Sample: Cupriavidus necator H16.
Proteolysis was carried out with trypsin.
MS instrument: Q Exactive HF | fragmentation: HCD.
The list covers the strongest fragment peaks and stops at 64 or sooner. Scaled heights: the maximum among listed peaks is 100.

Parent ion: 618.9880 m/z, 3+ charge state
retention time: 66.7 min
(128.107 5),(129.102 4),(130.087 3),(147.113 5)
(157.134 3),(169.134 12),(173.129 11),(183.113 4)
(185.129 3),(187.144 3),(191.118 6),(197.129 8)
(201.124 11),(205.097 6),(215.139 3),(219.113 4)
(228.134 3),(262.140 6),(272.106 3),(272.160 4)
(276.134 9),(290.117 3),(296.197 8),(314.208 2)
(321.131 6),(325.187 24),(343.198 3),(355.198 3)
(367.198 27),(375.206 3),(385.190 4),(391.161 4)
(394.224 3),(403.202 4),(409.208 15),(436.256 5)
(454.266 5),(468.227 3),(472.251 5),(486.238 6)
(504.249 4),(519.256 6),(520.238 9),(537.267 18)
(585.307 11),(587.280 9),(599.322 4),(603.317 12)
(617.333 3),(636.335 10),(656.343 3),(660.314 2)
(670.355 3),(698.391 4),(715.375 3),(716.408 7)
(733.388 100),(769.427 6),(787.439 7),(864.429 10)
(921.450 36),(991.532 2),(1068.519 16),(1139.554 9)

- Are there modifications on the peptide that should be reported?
  No, none.

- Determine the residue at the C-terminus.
  It is lysine (K).

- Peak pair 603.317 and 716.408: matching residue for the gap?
  The separation is 113.091, consistent with leucine or isoleucine (L/I) at residue mass 113.084.

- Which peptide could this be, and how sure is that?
  VTLMSAIAFGMPVQFDK
Estimated probability: 0.99

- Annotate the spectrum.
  {"129.10": "y1-H2O", "130.09": "y1-NH3", "147.11": "y1", "157.13": "int(AI-CO)", "169.13": "int(PV-CO)", "173.13": "a2", "183.11": "b2-H2O", "185.13": "int(AI)", "187.14": "int(TL-CO)", "191.12": "int(AF-CO)", "197.13": "int(PV)", "201.12": "b2", "205.10": "int(FG)", "215.14": "int(TL)", "219.11": "int(AF)", "228.13": "int(VQ)", "262.14": "y2", "272.11": "int(MSA-H2O)", "272.16": "int(SAI)", "276.13": "int(QF)", "290.12": "int(MSA)", "296.20": "b3-H2O", "314.21": "b3", "325.19": "int(PVQ)", "343.20": "int(SAIA)", "367.20": "y6++", "375.21": "int(VQF)", "385.19": "int(GMPV)", "391.16": "int(QFD)", "403.20": "int(LMSA)", "409.21": "y3", "519.26": "y4-H2O", "520.24": "y4-NH3", "537.27": "y4", "585.31": "b6-H2O", "587.28": "int(PVQFD)", "603.32": "b6", "636.34": "y5", "698.39": "b7-H2O", "715.38": "y6-H2O", "716.41": "b7", "733.39": "y6", "769.43": "b8-H2O", "787.44": "b8", "864.43": "y7", "921.45": "y8", "991.53": "b10", "1068.52": "y9", "1139.55": "y10"}

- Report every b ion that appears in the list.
  b2, b3, b6, b7, b8 and b10.